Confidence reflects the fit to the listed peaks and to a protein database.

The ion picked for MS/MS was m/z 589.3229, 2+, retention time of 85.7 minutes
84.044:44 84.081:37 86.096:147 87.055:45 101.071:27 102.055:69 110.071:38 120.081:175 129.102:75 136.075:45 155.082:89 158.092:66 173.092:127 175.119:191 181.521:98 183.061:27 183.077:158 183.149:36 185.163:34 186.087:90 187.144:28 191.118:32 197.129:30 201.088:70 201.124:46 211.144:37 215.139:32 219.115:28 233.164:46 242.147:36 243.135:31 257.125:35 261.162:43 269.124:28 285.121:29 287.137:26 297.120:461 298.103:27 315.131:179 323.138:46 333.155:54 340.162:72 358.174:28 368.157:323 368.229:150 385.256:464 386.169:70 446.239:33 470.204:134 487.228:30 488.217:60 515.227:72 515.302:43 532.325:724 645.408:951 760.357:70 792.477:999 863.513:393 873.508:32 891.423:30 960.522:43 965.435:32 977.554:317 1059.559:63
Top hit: EANAFLFPLR
Certainty: secure
Modifications: none
Monoisotopic mass: 1176.6291 Da
Intensity explained: 84%
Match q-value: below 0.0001
Protein: Uncharacterized protein (TGME49_269290, S8GIN8)
Stretches of unproven order: E1-A2, P8-L9
Fragment annotation: 84.044 -> Imm-E-H2O, 86.096 -> Imm-L/I, 87.055 -> Imm-N, 102.055 -> a_1, 120.081 -> Imm-F, 158.092 -> y_1-NH3, 173.092 -> a_2, 175.119 -> y_1, 183.077 -> b_2-H2O, 183.149 -> int. PL-CO, 186.087 -> int. AN, 191.118 -> int. AF-CO, 201.088 -> b_2, 211.144 -> int. PL, 219.115 -> int. AF, 233.164 -> int. FL-CO, 257.125 -> int. ANA, 261.162 -> int. FL, 287.137 -> a_3, 297.120 -> b_3-H2O, 298.103 -> b_3-NH3, 315.131 -> b_3, 333.155 -> int. NAF, 358.174 -> a_4, 368.157 -> b_4-H2O, 368.229 -> y_3-NH3, 385.256 -> y_3, 386.169 -> b_4, 446.239 -> int. NAFL, 515.227 -> b_5-H2O, 515.302 -> y_4-NH3, 532.325 -> y_4, 645.408 -> y_5, 792.477 -> y_6, 863.513 -> y_7, 960.522 -> y_8-NH3, 977.554 -> y_8

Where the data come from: The sample is from Toxoplasma gondii ME49. Protease used: trypsin. Spectra from Orbitrap Eclipse.